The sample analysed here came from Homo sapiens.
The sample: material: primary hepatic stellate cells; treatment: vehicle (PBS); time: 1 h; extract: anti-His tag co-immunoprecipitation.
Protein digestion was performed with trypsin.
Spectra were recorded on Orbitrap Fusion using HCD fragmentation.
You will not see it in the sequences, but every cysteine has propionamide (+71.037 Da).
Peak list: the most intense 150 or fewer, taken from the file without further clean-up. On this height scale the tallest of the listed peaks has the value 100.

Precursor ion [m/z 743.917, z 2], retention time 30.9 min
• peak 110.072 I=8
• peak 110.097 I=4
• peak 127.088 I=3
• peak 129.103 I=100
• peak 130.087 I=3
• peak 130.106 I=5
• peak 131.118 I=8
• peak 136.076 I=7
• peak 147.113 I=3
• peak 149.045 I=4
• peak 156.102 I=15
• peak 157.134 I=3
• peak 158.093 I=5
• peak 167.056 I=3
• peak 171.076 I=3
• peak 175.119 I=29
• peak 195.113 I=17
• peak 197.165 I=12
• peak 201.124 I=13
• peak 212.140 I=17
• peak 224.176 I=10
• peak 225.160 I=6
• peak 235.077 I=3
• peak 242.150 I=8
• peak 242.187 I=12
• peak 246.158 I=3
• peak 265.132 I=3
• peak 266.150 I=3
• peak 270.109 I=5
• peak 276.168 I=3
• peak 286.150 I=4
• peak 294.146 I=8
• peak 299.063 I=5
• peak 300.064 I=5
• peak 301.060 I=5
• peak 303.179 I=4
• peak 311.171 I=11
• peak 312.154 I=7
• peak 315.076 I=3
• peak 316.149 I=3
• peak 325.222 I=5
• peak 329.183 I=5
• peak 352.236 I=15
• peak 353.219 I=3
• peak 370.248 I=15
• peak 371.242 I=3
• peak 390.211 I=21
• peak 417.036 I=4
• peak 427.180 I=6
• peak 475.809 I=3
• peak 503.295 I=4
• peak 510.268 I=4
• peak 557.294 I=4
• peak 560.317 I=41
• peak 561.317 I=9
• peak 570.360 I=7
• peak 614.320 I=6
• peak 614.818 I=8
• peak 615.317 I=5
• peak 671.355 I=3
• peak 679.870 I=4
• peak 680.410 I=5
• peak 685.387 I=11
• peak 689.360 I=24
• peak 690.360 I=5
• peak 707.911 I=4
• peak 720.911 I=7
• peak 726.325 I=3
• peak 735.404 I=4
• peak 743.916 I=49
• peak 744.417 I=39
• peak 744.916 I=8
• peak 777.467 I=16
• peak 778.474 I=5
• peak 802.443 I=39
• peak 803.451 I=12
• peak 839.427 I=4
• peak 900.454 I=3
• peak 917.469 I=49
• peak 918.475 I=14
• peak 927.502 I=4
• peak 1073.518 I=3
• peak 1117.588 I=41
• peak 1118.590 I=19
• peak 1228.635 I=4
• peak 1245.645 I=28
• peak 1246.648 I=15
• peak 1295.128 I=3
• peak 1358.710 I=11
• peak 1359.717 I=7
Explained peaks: 175.12 y1 +R, 303.18 y2 +Q, 390.21 y3 +S, 503.30 y4 +L, 560.32 y5 +G, 689.36 y6 +E, 802.44 y7 +L, 917.47 y8 +D, 1117.59 y9 +K[Lactyl], 1245.65 y10 +Q, 679.87 y11^2 +L, 242.19 b2 +KL, 370.25 b3 +Q, 570.36 b4 +K[Lactyl], 685.39 b5 +D, 158.09 y1-NH3, 286.15 y2-NH3, 671.36 y6-H2O, 614.32 y10-H2O^2, 614.82 y10-NH3^2, 224.18 b2-H2O, 225.16 b2-NH3, 352.24 b3-H2O, 353.22 b3-NH3, 735.40 prec-NH3^2, 743.92 prec^2, 201.12 internal LS, 242.15 internal LQ, 316.15 internal K[Lactyl]D, 329.18 internal QK[Lactyl], 557.29 internal LQK[Lactyl]D, 561.32 y5 M+1, 615.32 y10-NH3^2 M+1, 690.36 y6 M+1, 744.42 prec^2 M+1, 744.92 prec^2 M+2, 803.45 y7 M+1, 918.48 y8 M+1, 1118.59 y9 M+1, 1246.65 y10 M+1
Best hit: KLQK[Lactyl]DLEGLSQR (0.75); or something unlisted (0.25)